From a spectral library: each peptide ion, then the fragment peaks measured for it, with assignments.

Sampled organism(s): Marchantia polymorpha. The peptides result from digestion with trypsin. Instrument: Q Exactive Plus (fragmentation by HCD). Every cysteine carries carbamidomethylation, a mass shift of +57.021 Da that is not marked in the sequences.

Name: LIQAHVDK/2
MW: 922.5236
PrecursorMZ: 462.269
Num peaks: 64
101.071 173 Q immonium
102.055 74
110.071 107 H immonium
113.071 75
129.102 345 y1-H2O+
130.086 103 y1-NH3+
131.081 108
131.118 96
136.076 167
147.113 198 y1+
159.076 76
167.056 99
171.149 48
173.092 64
175.119 203
199.180 719 a2+
201.085 55
225.123 47
227.175 112 b2+
242.149 107
244.165 207
247.107 42
262.140 46 y2+
273.119 62
276.211 42
282.145 59
308.171 42 internal AHV
320.136 44
337.161 70 internal QAH
340.181 70 y6-H2O++
340.672 87 y6-NH3++
341.016 46
359.028 999
361.206 53 y3+
385.182 46
405.729 62 y7++
429.088 514
436.228 58 internal QAHV
444.226 65
445.120 55
445.208 532
452.716 51
460.252 51
468.220 40
468.715 39
472.220 58
498.267 118 y4+
534.229 61
569.305 157 y5+
570.302 44
572.257 39
587.328 60
627.775 40
632.303 78
651.321 73
679.351 124 y6-H2O+
680.337 204 y6-NH3+
681.328 44
697.363 372 y6+
707.376 51
716.365 40
780.361 46
810.447 94 y7+
879.434 48
Estimated probability: 99%